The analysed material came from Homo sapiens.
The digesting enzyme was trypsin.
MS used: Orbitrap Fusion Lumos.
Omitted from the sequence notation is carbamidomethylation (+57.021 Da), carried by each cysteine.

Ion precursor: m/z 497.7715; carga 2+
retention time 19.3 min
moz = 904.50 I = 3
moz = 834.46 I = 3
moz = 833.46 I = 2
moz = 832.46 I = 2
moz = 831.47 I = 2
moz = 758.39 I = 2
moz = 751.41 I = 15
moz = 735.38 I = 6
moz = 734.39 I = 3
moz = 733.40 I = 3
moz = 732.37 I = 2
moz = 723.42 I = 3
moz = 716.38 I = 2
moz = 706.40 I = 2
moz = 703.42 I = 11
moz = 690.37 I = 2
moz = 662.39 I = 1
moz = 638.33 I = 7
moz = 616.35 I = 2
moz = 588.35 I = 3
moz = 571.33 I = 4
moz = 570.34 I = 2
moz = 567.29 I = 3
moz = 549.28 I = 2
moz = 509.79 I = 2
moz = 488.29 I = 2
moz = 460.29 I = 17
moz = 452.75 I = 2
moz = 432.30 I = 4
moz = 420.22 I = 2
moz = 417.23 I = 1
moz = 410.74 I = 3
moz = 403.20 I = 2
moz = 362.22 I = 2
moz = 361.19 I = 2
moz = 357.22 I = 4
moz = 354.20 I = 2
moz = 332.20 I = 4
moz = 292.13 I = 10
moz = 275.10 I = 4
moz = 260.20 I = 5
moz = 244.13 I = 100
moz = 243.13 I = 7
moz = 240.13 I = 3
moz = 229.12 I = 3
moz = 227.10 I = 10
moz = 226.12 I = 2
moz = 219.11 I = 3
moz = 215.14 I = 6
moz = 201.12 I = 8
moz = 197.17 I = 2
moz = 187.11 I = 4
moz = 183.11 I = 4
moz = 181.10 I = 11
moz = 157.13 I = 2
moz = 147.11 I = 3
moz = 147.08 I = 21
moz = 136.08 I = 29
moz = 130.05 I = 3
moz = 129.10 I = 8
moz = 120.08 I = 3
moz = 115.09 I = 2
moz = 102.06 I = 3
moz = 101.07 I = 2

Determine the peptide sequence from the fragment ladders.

Taking the precursor at m/z 497.7715 with its charge of 2+, we get a neutral mass of 993.528 Da.

Starting from water plus a proton (19.018), the y series reads from the C-terminus:
y1 147.08: +128.06 = Q
y2 244.13: +97.05 = P
y3 357.22: +113.09 = L/I
y? 703.42: +346.20 = a stretch of undetermined residues
y? 831.47: +128.05 = Q
MH+ minus the last y ion: 163.07 = Y

The b-ion series, read from the N-terminus, with a start of 1.007 (one proton):
b2 292.13: +291.12 = a mass that would fit Q + Y
b3 420.22: +128.09 = K
b4 567.29: +147.07 = F
b5 638.33: +71.04 = A
b6 751.41: +113.08 = L/I
From the last b ion to the whole peptide (MH+, less water): 225.12 = a mass that would fit P + Q

The peptide comes out as YQKFALPQ, calculated mass 993.528 Da. Note that the steps do not separate L from I.

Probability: 0.99
Assignments:
| m/z | ion |
|---|---|
| 101.07 | Imm-Q |
| 120.08 | Imm-F |
| 130.05 | y1-NH3 |
| 136.08 | Imm-Y |
| 147.08 | y1 |
| 219.11 | internal-FA |
| 226.12 | y2-H2O |
| 227.10 | y2-NH3 |
| 244.13 | y2 |
| 275.10 | b2-NH3 |
| 292.13 | b2 |
| 332.20 | internal-FAL |
| 357.22 | y3 |
| 403.20 | b3-NH3 |
| 420.22 | b3 |
| 460.29 | internal-KFAL |
| 549.28 | b4-H2O |
| 567.29 | b4 |
| 638.33 | b5 |
| 703.42 | y6 |
| 723.42 | a6 |
| 733.40 | b6-H2O |
| 734.39 | b6-NH3 |
| 751.41 | b6 |
| 831.47 | y7 |